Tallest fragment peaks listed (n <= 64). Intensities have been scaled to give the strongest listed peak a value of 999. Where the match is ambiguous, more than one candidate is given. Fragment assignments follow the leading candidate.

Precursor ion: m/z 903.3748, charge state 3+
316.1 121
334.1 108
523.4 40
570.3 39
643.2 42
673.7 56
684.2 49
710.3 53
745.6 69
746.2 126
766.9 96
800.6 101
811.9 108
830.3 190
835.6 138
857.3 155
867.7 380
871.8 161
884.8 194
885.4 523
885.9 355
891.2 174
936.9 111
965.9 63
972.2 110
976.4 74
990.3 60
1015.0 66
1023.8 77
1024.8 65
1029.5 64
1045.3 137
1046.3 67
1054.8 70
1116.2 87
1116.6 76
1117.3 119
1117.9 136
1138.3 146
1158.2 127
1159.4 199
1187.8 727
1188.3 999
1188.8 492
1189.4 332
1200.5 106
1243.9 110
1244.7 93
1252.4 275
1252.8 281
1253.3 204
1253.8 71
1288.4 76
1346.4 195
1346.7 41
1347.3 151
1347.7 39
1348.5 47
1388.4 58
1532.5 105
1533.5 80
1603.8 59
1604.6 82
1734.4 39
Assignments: b(21)²⁺ (1188.3), b(22)²⁺ (1252.8), y(10)-NH3 (1159.4), b(12) (1346.4), y(7)-NH3 (830.3), b(20)²⁺ (1138.3), b(9) (1045.3), y(2)-H2O (316.1), y(2) (334.1), b(11)-NH3 (1200.5), b(13) (1532.5), b(13)²⁺ (766.9), b(13) iso1 (1533.5), b(18)²⁺ (1023.8), y(8) (976.4), b(9) iso1 (1046.3), b(18)-H2O²⁺ (1015.0), b(14) (1603.8), b(12)²⁺ (673.7), b(9)²⁺ (523.4), b(5)-H2O (570.3)
Possible peptides:
1. EEVTEEQAEATEWAEENADNVEW: fairly confident, 90%
Molecular formula: C114H162N28O49; Calculated monoisotopic mass: 2707.1045 Da; Error: -0.7 ppm; Backbone bonds with an ion: 9 of 22; Protein match: Small ribosomal subunit protein uS2A (RPS0A, P32905); Observed mass: 2707.103 Da; Stretches of unproven order: E1-E9, A10-E12, E16-A18, D19-N20

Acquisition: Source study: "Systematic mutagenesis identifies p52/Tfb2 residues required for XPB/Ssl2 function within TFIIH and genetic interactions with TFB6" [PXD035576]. The biological material was derived from Saccharomyces cerevisiae. Enzymatic digestion was performed using trypsin. Measured on Orbitrap Eclipse. Fragment tolerance: 0.5 m/z.